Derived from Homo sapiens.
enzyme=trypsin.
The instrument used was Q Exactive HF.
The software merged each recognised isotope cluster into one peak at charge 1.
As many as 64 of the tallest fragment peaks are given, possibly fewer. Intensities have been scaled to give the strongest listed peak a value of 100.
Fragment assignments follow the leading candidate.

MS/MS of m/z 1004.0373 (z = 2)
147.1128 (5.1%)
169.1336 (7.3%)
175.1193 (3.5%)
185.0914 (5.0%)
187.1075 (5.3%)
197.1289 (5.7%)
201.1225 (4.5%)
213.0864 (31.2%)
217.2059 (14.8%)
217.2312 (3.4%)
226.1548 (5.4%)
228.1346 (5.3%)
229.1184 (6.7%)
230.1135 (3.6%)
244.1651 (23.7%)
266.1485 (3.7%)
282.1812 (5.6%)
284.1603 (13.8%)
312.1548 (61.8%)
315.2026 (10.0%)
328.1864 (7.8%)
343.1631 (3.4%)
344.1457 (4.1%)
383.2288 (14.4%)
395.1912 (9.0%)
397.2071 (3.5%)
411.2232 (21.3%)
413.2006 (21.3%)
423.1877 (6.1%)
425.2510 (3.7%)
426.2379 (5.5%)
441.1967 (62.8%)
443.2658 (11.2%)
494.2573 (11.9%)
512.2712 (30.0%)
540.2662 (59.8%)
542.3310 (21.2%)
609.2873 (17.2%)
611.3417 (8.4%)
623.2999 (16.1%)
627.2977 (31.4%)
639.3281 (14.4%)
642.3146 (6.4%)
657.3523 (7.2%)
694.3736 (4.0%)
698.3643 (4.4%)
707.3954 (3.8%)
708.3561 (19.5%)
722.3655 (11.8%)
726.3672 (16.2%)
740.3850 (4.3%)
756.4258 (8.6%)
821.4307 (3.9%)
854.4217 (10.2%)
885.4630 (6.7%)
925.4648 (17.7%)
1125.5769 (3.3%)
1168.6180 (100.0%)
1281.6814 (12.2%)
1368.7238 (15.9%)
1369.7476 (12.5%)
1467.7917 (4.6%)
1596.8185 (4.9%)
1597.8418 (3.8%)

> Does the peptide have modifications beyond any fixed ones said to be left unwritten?
No reportable modification.

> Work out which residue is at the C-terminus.
It is lysine (K).

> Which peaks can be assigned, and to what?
[(147.1128, "y1 +K"), (244.1651, "y2 +P"), (315.2026, "y3 +A"), (443.2658, "y4 +Q"), (542.3310, "y5 +V"), (657.3523, "y6 +D"), (756.4258, "y7 +V"), (885.4630, "y8 +E"), (1168.6180, "y11 +PSV"), (1281.6814, "y12 +L"), (1368.7238, "y13 +S"), (1467.7917, "y14 +V"), (1596.8185, "y15 +E"), (197.1289, "b2 +VP"), (312.1548, "b3 +D"), (411.2232, "b4 +V"), (540.2662, "b5 +E"), (639.3281, "b6 +V"), (726.3672, "b7 +S"), (226.1548, "y2-H2O"), (425.2510, "y4-H2O"), (426.2379, "y4-NH3"), (708.3561, "b7-H2O"), (821.4307, "b8-H2O"), (169.1336, "a2"), (284.1603, "a3"), (383.2288, "a4"), (512.2712, "a5"), (611.3417, "a6"), (185.0914, "internal-PS"), (187.1075, "internal-VS"), (201.1225, "internal-SL"), (213.0864, "internal-PD"), (228.1346, "internal-VQ"), (229.1184, "internal-VE"), (328.1864, "internal-VEV"), (343.1631, "internal-DVQ"), (344.1457, "internal-DVE"), (413.2006, "internal-PSVE"), (441.1967, "internal-PDVE"), (627.2977, "internal-PDVEVS")]

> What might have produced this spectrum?
* VPDVEVSLPSVEVDVQAPK (confidence 99%)

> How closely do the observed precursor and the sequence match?
That is an error of +1.4 ppm, since the calculated m/z is 1004.0359.